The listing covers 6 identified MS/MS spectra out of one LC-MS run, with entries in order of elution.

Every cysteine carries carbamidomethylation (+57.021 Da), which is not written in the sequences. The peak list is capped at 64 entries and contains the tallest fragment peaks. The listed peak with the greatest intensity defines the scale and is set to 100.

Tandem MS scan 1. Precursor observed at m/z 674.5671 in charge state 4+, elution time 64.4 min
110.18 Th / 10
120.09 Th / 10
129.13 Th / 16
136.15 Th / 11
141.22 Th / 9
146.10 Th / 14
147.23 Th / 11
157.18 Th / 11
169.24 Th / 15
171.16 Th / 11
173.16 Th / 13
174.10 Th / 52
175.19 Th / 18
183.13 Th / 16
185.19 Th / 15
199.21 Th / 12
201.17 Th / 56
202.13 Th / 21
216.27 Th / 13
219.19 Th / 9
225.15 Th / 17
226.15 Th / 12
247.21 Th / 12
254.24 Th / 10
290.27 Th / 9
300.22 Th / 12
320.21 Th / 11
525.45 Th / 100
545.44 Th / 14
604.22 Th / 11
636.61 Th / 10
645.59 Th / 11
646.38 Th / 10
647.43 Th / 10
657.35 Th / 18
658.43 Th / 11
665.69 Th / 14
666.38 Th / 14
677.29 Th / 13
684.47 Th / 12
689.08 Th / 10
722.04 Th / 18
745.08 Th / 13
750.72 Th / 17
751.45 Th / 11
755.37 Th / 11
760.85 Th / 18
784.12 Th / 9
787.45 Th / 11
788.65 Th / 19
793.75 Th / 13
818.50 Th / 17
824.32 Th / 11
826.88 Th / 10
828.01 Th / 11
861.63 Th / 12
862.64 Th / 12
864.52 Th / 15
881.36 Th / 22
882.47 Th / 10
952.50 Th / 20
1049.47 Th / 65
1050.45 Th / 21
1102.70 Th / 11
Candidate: SLTDAGLSVEIAPFSGECSQNEIDR (prob. 90%)
Fragment assignments:
- 201.17: b2
- 183.13: b2-H2O
- 545.44: b6
- 173.16: a2
- 745.08: b15++
- 861.63: y7
- 157.18: y1-H2O
- 120.09: Imm-F
- 290.27: y2

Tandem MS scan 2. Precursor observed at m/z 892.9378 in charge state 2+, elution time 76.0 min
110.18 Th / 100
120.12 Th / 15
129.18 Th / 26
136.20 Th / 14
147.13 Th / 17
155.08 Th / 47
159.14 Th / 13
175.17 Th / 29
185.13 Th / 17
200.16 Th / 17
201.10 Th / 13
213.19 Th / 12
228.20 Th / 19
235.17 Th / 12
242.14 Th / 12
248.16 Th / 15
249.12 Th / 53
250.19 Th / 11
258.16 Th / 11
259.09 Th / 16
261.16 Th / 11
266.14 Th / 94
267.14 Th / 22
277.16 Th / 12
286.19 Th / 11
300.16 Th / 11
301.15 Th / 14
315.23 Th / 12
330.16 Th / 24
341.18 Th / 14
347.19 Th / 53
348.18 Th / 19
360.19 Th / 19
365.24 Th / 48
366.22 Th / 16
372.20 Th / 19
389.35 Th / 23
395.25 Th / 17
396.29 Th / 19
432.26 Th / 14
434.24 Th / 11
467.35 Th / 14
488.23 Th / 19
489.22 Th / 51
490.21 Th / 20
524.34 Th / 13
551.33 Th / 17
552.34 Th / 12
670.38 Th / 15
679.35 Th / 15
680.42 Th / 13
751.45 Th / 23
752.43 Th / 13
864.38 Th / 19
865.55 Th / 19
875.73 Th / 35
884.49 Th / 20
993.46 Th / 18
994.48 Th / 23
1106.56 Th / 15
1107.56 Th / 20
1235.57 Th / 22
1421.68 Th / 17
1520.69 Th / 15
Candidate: HQVWQIEIFDEQGR (prob. 99%)
Fragment assignments:
- 266.14: b2
- 249.12: b2-NH3
- 347.19: b3-H2O
- 489.22: y4
- 365.24: b3
- 175.17: y1
- 751.45: y6
- 490.21: y4 M+1
- 864.38: y7
- 360.19: y3
- 993.46: y8
- 551.33: b4
- 366.22: b3 M+1
- 248.16: b2-H2O
- 120.12: Imm-F
- 1106.56: y9
- 679.35: b5
- 752.43: y6 M+1
- 159.14: Imm-W

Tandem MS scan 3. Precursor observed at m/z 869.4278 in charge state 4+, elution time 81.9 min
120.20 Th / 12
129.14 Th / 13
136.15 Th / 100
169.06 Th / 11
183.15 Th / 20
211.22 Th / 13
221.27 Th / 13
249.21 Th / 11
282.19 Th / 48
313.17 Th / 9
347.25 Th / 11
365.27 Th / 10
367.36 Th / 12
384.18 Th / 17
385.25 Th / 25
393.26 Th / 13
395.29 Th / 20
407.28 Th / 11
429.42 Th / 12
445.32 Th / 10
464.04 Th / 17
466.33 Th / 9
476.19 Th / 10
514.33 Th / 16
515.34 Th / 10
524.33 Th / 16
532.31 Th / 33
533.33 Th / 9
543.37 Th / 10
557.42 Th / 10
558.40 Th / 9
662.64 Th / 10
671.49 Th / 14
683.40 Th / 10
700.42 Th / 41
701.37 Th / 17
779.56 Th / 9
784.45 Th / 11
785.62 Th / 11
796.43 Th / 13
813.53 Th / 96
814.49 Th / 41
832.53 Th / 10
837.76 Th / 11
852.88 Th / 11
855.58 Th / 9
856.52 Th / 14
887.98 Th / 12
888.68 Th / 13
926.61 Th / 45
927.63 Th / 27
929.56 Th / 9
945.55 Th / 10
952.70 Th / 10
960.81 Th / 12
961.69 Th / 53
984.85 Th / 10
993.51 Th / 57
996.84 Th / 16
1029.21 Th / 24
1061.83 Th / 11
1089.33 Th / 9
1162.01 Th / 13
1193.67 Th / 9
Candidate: AANKFPAIIYGGSEAPIAIELDHDQVM(ox)NM(ox)QAK (prob. 90%)
Fragment assignments:
- 136.15: Imm-Y
- 813.53: b8
- 926.61: b9
- 814.49: b8 M+1
- 700.42: b7
- 532.31: b5
- 927.63: b9 M+1
- 385.25: b4
- 464.04: b9++
- 701.37: b7 M+1
- 514.33: b5-H2O
- 796.43: b8-NH3 or y22+++
- 129.14: y1-H2O or b3++
- 120.20: Imm-F
- 887.98: y15++
- 407.28: b8++
- 662.64: y17+++
- 683.40: b7-NH3
- 1193.67: y22++
- 533.33: b5 M+1

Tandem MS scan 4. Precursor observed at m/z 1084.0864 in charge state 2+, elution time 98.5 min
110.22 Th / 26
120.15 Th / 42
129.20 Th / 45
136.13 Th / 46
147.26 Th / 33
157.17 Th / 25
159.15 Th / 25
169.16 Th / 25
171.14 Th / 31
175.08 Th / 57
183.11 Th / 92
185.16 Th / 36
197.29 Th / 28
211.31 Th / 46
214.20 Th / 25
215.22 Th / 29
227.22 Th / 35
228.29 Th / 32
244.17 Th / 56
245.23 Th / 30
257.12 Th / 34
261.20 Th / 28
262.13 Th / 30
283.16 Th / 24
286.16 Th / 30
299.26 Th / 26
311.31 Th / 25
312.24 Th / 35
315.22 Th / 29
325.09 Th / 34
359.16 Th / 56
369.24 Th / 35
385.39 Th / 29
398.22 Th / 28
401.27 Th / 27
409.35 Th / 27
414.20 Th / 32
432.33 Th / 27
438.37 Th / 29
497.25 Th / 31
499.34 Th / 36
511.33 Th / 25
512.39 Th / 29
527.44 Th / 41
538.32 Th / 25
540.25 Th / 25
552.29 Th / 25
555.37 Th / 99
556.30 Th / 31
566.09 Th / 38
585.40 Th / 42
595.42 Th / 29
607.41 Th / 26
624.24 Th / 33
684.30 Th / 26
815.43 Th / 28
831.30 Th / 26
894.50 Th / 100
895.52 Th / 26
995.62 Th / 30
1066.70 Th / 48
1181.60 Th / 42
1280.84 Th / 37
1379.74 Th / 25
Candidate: GLENINFVVDATPLEPVALR (prob. 99%)
Fragment assignments:
- 894.50: y8
- 555.37: y5
- 175.08: y1
- 359.16: y3
- 1066.70: y10
- 120.15: Imm-F
- 1181.60: y11
- 527.44: b5
- 1280.84: y12
- 624.24: b6-NH3
- 414.20: b4
- 556.30: y5 M+1
- 171.14: b2
- 995.62: y9
- 895.52: y8 M+1
- 684.30: y6
- 538.32: y5-NH3
- 1379.74: y13
- 157.17: y1-H2O

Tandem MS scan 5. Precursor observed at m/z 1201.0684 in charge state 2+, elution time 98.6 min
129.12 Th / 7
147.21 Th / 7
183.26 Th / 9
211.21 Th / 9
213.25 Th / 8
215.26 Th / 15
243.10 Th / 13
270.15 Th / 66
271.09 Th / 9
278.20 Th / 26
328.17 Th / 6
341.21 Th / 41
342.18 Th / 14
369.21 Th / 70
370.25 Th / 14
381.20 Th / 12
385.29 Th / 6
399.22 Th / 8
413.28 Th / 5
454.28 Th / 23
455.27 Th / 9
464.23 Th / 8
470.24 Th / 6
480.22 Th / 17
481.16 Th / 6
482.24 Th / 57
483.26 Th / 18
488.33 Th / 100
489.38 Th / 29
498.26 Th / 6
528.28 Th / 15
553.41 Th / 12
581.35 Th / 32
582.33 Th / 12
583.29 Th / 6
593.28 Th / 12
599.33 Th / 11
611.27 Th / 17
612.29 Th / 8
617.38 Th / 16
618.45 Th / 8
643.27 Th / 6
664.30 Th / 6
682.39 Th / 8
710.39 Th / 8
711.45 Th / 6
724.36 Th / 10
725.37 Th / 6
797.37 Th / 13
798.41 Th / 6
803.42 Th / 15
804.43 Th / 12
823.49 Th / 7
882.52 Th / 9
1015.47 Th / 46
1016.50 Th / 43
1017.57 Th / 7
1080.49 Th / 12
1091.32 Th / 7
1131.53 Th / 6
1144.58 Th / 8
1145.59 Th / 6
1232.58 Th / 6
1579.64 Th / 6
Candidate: IEPGDVLVTDMTDPDWEPIMK (prob. 99%)
Fragment assignments:
- 488.33: y4
- 369.21: a4
- 1015.47: y8
- 489.38: y4 M+1
- 278.20: y2
- 611.27: b6
- 617.38: y5
- 803.42: y6
- 215.26: a2
- 243.10: b2
- 593.28: b6-H2O
- 1080.49: y19++
- 599.33: y5-H2O
- 724.36: b7
- 612.29: b6 M+1
- 1144.58: y20++
- 618.45: y5 M+1
- 147.21: y1
- 129.12: y1-H2O
- 823.49: b8
- 470.24: y4-H2O
- 725.37: b7 M+1

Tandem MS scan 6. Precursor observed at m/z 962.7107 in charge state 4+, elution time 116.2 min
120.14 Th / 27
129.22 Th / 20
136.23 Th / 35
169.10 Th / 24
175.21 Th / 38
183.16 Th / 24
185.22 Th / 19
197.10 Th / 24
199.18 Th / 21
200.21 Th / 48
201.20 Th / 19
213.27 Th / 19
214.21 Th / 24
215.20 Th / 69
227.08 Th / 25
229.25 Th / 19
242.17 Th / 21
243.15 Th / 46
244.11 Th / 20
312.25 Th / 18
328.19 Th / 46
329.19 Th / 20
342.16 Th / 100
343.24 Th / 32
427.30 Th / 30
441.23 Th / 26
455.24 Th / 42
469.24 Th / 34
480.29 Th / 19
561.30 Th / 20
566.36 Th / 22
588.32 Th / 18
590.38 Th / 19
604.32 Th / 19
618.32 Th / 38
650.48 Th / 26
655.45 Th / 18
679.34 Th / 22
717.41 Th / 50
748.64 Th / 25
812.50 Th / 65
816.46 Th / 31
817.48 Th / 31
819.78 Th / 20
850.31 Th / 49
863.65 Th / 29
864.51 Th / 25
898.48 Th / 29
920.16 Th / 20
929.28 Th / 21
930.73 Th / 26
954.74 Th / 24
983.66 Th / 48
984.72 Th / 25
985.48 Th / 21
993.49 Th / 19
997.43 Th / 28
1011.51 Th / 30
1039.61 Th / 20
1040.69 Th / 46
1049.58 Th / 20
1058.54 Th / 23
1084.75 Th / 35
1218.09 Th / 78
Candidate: AQQYEYDLIVATGDLAQDQSAAAYQHFAEGIASFR (prob. 90%)
Fragment assignments:
- 850.31: y8
- 200.21: b2
- 328.19: b3
- 175.21: y1
- 136.23: Imm-Y
- 1084.75: y20++
- 1011.51: b8
- 898.48: b7
- 863.65: y16++
- 997.43: y9
- 120.14: Imm-F
- 650.48: y6
- 183.16: b2-NH3
- 993.49: b8-H2O
- 480.29: y4

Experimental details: The study asks whether mass spectrometry can characterise the proteome of the giant Salmonella phage SPN3US during liquid infection of Salmonella Typhimurium. Cultures were infected with phage or mock-infected with buffer and sampled at several time points after infection. Whole-cell proteins were separated by SDS-PAGE and each lane was cut into slices for LC-MS/MS. Experimental condition: organism: Salmonella enterica serovar Typhimurium; material: cells; medium: M9CA medium with glucose. The proteins were cleaved with trypsin. Mass spectrometer: Orbitrap Fusion Lumos. Fragment tolerance: 0.5 m/z.